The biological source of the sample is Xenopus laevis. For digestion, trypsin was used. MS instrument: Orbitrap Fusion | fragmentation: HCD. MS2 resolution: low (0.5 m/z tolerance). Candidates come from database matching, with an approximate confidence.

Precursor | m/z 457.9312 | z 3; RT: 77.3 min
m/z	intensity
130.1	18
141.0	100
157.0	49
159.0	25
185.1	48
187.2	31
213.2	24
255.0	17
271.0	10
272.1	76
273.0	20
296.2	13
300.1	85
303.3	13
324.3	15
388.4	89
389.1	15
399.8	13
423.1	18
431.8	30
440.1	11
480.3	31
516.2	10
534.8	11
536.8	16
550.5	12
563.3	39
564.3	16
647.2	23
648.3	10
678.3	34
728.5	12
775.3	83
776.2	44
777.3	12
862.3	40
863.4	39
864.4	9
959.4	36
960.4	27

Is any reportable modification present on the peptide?
None.

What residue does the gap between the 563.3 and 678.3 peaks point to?
The gap equals 115.0 and corresponds to aspartate (D), which has a residue mass of 115.0.

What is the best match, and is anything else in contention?
1. LWIPSPDFIRK, probability 99%

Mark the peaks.
563.3 is y4 | 678.3 is y5 +D | 775.3 is y6 +P | 388.4 is y6(2+) | 862.3 is y7 +S | 431.8 is y7(2+) | 959.4 is y8 +P | 480.3 is y8(2+) | 536.8 is y9(2+) +I | 300.1 is b2 +LW | 272.1 is a2 | 423.1 is y7-NH3(2+) or y7-H2O(2+) | 159.0 is Imm-W | 564.3 is y4+i | 776.2 is y6+i | 960.4 is y8+i

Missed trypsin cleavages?
1, C-terminal to R10.

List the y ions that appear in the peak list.
y4, y5, y6, y7, y8 and y9.

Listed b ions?
b2.